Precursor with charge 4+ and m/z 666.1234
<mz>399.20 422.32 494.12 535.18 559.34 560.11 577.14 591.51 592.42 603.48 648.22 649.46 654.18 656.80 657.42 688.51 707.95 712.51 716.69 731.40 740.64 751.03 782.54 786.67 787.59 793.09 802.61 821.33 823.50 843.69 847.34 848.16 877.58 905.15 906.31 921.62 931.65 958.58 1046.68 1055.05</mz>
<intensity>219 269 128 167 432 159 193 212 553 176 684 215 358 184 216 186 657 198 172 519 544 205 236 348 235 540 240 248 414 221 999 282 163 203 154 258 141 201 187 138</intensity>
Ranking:
1. VK[Label:13C(6)15N(2)]DYVDIVEIGTPIIYNEGLPAVK[Label:13C(6)15N(2)], probability 35%
Observed mass: 2660.464 Da
Assigned peaks: 422.32 is y4, 592.42 is y6, 740.64 is y14++, 905.15 is b16-H2O++, 1055.05 is b19-H2O++, 535.18 is y5 or b9++, 823.50 is b7-H2O or b15-H2O++

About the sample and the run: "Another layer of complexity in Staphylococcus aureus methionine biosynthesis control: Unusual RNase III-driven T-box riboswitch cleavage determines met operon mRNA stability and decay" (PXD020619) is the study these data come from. The sample is from Staphylococcus aureus subsp. aureus str. Newman. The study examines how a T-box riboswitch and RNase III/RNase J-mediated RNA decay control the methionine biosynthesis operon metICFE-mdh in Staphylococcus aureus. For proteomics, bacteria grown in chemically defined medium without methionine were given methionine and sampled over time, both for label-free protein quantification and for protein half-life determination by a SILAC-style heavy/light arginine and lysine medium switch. Digest: trypsin. Fragment masses are of low resolution, good to about 0.5 m/z.